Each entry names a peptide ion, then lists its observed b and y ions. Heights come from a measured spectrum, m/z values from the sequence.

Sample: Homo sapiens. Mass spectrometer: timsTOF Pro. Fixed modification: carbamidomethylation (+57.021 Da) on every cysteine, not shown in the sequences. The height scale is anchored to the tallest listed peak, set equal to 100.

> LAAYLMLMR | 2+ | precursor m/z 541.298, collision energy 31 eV
> 419.2289 | 25 <b4>
> 419.2435 | 36 <y3>
> 532.3130 | 27 <b5>
> 550.2840 | 67 <y4>
> 663.3535 | 81 <b6>
> 663.3680 | 100 <y5>
> 826.4314 | 30 <y6>
> 897.4685 | 49 <y7>
> 968.5056 | 50 <y8>

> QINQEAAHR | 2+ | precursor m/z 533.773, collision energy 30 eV
> 312.1779 | 54 <y2>
> 454.2521 | 61 <y4>
> 583.2947 | 100 <y5>
> 711.3533 | 54 <y6>
> 825.3962 | 62 <y7>
> 938.4802 | 28 <y8>

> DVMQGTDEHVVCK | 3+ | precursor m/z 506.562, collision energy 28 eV
> 307.1435 | 80 <y2>
> 346.1431 | 37 <b3>
> 406.2119 | 42 <y3>
> 505.2803 | 43 <y4>
> 522.7426 | 100 <y9(2+)>
> 586.7719 | 49 <y10(2+)>
> 642.3392 | 34 <y5>
> 652.2921 | 17 <y11(2+)>
> 686.2870 | 28 <b12(2+)>
> 701.8263 | 63 <y12(2+)>
> 771.3818 | 44 <y6>
> 886.4088 | 21 <y7>
> 1044.4779 | 39 <y9>

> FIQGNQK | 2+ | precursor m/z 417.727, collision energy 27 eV
> 275.1714 | 60 <y2>
> 389.2143 | 55 <y3>
> 446.2358 | 74 <y4>
> 446.2398 | 40 <b4>
> 574.2944 | 83 <y5>
> 687.3784 | 100 <y6>

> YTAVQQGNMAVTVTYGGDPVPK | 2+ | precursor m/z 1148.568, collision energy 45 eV
> 435.2238 | 63 <b4>
> 440.2867 | 69 <y4>
> 563.2824 | 58 <b5>
> 669.3566 | 100 <y7>
> 691.3409 | 74 <b6>
> 862.4053 | 50 <b8>
> 933.4677 | 38 <y9>
> 993.4459 | 48 <b9>
> 1064.4829 | 27 <b10>
> 1163.5514 | 79 <b11>
> 1232.6521 | 18 <y12>
> 1303.6892 | 30 <y13>
> 1434.7297 | 35 <y14>

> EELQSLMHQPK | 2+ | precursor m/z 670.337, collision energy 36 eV
> 259.0925 | 65 <b2>
> 372.2242 | 50 <y3>
> 640.3235 | 100 <y5>
> 753.4076 | 50 <y6>
> 840.4396 | 46 <y7>
> 968.4982 | 29 <y8>
> 1096.5092 | 61 <b9>

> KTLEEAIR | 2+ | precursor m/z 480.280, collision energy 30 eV
> 343.2340 | 28 <b3>
> 359.2401 | 29 <y3>
> 488.2827 | 26 <y4>
> 617.3253 | 37 <y5>
> 730.4094 | 40 <y6>
> 785.4404 | 16 <b7>
> 831.4570 | 100 <y7>

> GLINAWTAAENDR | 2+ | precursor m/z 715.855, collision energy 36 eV
> 469.2769 | 24 <b5>
> 533.2314 | 56 <y4>
> 604.2686 | 84 <y5>
> 675.3057 | 64 <y6>
> 776.3533 | 41 <y7>
> 827.4410 | 39 <b8>
> 962.4326 | 48 <y8>
> 1033.4697 | 46 <y9>
> 1147.5127 | 50 <y10>
> 1260.5967 | 100 <y11>